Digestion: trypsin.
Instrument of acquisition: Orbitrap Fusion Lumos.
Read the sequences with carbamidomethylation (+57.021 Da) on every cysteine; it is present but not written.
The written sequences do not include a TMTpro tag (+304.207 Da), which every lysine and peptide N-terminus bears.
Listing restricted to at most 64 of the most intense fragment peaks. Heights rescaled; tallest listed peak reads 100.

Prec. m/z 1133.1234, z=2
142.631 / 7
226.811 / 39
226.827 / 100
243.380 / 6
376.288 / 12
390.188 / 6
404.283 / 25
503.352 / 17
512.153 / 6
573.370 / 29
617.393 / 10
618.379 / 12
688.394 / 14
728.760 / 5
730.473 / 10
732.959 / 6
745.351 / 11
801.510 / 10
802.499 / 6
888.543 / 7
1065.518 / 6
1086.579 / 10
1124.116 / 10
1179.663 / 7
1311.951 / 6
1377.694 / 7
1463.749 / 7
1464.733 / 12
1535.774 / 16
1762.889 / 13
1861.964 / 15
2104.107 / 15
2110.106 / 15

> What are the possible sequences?
VVNIASYQVSPN(+0.98)DVVSIR [98%]

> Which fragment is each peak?
ion	m/z
y5	573.37
b1	404.28
b2	503.35
y14	1535.77
y17	1861.96
y6	688.39
y16	1762.89
y13	1464.73
a1	376.29
b4	730.47
b5	801.51
y10	1086.58
b3	617.39
parent-H2O++	1124.12
y12	1377.69
b6	888.54
b8	1179.66